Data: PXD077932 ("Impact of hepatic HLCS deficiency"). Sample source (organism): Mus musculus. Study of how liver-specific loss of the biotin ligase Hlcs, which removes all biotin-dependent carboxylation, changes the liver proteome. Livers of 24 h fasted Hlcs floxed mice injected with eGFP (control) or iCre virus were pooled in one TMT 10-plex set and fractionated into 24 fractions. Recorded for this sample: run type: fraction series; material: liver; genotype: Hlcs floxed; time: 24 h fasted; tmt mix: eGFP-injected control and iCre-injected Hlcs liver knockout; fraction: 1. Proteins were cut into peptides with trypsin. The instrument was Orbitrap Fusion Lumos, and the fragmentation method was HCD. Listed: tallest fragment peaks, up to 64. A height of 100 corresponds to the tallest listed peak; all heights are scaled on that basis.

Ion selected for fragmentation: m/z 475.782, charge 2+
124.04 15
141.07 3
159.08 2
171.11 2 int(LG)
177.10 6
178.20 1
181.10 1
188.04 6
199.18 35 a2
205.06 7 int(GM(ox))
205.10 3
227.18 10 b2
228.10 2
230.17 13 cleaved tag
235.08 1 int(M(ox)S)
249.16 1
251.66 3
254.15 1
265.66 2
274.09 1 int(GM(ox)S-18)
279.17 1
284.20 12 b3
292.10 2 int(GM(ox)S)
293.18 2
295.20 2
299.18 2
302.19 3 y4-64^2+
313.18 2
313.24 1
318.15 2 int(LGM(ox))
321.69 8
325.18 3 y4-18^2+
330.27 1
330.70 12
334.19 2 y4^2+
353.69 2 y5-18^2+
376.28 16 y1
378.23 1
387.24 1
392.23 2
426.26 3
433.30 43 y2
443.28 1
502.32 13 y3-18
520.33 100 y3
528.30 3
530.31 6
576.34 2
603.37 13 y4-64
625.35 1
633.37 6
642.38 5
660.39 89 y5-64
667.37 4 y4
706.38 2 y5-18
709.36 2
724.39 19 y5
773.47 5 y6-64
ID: LLGM(ox)SGK(tmt)
Match probability: 98%
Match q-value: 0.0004; From protein: Nucleophosmin (Npm1, Q61937); Protein positions: 135-141; Protein's organism: Mus musculus; Neutral mass: 949.549 Da